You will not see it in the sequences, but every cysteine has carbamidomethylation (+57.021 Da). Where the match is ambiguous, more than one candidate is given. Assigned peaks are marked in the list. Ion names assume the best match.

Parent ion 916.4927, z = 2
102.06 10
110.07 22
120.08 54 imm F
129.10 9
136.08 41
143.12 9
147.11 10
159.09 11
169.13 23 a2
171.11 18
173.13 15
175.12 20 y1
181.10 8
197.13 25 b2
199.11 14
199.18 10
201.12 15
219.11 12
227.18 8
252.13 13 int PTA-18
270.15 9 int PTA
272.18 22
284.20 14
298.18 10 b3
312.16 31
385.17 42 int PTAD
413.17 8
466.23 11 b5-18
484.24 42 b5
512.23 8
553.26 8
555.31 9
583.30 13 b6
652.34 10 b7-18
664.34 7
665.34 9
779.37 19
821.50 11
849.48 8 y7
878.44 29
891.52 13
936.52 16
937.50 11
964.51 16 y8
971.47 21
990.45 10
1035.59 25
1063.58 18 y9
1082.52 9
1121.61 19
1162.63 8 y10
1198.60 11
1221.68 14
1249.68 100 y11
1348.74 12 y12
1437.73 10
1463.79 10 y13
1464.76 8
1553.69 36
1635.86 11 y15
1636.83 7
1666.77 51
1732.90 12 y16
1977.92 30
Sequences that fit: {"VPTADVSVVDLTFIAT[Formyl]R": "toss-up, 40%", "VPTADVSVVDLT[Formyl]FIATR": "toss-up, 40%"}

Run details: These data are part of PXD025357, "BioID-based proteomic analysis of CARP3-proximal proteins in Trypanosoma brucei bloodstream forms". Sample organism: Trypanosoma brucei. Conditions of this sample: material: cells; time: bloodstream form. Peptides were produced with trypsin as the protease. MS instrument: Q Exactive. The software merged each recognised isotope cluster into one peak at charge 1.